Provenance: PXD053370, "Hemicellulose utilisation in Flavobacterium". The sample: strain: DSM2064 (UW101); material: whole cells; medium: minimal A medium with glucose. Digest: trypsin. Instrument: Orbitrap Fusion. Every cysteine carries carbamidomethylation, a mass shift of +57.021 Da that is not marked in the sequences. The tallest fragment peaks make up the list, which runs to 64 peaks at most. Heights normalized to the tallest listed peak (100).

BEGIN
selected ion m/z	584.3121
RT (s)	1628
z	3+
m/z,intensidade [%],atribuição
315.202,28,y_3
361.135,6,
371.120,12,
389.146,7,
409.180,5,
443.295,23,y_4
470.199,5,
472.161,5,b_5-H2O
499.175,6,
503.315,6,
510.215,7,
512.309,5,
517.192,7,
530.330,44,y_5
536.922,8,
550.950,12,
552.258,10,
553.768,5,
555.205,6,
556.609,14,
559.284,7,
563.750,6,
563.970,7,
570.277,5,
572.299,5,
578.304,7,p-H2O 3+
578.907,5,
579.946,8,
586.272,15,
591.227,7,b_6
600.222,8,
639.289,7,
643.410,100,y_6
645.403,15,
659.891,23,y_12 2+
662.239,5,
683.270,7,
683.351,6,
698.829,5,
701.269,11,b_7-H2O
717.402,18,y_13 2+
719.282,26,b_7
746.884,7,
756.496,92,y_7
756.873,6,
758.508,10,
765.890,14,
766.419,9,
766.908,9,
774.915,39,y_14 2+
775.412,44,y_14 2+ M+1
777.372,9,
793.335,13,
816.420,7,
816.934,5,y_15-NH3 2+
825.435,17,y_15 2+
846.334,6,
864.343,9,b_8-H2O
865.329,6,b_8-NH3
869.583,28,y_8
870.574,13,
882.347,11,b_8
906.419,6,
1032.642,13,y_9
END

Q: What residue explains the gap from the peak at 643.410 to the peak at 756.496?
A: gap=113.086; residue=leucine or isoleucine (L/I); residue mass=113.084

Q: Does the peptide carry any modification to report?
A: No modifications to list.

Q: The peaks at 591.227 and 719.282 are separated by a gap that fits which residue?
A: The gap equals 128.055 and corresponds to glutamine (Q), which has a residue mass of 128.059.

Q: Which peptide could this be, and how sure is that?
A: TTDDGTQYLLISKPAK
ID confidence: high
Not ruled out: n/a

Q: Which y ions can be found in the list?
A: y3, y4, y5, y6, y7, y8, y9, y12, y13, y14 and y15.

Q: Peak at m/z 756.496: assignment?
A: m/z 756.496 is assigned as y_7, that is, the last 7 residues (LISKPAK), charge 1+.

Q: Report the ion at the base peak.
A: m/z: 643.410 | Ion: y_6 | Description: the last 6 residues (ISKPAK), charge 1+